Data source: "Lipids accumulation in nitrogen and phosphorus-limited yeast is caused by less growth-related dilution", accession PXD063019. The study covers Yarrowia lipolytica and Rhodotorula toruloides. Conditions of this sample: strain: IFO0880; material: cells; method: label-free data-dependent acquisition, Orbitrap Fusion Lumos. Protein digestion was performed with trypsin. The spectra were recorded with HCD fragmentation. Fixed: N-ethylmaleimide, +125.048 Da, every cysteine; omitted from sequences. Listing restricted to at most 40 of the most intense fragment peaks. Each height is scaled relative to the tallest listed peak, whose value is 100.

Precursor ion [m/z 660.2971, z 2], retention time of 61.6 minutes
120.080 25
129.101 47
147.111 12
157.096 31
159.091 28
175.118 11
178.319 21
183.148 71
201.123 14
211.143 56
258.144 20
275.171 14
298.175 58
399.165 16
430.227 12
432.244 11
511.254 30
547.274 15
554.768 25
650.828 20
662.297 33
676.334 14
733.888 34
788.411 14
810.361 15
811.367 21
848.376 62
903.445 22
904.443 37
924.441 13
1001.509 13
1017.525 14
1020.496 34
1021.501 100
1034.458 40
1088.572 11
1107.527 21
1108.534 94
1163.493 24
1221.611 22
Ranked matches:
* GVEWWDDGVEK: 99%
Modifications: none | Molecular formula: C60H82N14O20 | Calculated mass: 1318.5830 Da | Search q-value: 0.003 | Order taken from the database: G1-V2, G8-E10
Peak identities: 129.101 -> a2, 147.111 -> y1, 157.096 -> b2, 159.091 -> immonium W, 258.144 -> a3, 432.244 -> y4, 547.274 -> y5, 662.297 -> y6, 848.376 -> y7, 1034.458 -> y8, 1163.493 -> y9